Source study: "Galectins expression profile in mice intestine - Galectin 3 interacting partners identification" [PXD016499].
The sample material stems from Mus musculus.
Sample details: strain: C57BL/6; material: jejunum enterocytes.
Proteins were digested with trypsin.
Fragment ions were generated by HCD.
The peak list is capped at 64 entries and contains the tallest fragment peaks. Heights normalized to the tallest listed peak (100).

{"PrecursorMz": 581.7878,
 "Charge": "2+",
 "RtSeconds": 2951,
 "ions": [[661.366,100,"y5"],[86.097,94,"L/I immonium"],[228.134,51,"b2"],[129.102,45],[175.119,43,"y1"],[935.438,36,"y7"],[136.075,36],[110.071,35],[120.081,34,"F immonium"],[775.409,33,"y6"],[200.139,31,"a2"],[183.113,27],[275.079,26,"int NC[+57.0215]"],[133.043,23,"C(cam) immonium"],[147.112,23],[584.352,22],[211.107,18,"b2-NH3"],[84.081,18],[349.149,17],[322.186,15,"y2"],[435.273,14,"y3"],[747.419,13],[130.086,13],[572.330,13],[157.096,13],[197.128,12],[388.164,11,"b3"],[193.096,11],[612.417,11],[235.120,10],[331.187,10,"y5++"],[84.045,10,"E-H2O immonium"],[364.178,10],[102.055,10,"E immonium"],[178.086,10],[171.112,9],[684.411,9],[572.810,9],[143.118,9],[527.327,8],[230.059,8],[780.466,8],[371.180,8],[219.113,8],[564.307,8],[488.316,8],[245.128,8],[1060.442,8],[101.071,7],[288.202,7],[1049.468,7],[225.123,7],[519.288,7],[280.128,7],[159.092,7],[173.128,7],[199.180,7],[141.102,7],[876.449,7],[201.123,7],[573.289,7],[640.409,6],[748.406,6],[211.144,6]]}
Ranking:
1. LNC[+57.0215]NPELFR (99%)
PTMs: carbamidomethylation on C3
Molecular formula: C50H79N15O15S
Theoretical neutral mass: 1161.5601 Da
Precursor mass error: +0.8 ppm
Intensity explained: 50%
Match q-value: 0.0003
From protein: Protein transport protein Sec24A (Sec24a, Q3U2P1)